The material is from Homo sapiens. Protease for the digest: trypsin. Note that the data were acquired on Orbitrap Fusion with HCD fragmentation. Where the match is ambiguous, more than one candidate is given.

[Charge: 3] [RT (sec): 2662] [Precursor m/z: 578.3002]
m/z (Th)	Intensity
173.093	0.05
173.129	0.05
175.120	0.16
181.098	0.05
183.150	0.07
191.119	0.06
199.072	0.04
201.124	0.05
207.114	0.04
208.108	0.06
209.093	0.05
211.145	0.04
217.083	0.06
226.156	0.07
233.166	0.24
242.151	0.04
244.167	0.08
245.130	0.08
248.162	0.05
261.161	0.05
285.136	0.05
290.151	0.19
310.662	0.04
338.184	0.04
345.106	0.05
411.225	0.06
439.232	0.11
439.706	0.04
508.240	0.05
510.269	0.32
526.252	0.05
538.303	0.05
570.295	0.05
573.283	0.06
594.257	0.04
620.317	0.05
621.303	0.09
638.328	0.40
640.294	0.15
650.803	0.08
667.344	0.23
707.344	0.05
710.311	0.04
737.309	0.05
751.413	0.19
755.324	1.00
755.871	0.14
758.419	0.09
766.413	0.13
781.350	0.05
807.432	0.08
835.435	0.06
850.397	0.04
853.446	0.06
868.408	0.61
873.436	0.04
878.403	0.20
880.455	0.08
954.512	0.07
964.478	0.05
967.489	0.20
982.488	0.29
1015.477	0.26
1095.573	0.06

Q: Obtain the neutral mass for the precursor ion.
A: First m/z − 1.00728, then × 3: 1731.879 Da.

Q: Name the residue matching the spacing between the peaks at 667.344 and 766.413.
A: Subtraction gives 99.069, which matches the residue mass of valine (V) (99.068).

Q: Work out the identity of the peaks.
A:
- y1, 175.120
- y2, 338.184
- y3, 439.232
- y4, 510.269
- y5, 638.328
- y6, 751.413
- y7, 880.455
- y8, 967.489
- b2, 226.156
- b5, 538.303
- b6, 667.344
- b7, 766.413
- b8, 853.446
- b9, 982.488
- b10, 1095.573
- y5-H2O, 620.317
- y5-NH3, 621.303
- y5-H2O++, 310.662
- b8-H2O, 835.435
- b9-H2O, 964.478

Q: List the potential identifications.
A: KPSPQEVSELQATYR
Chance of being right: 99%
Close rivals: -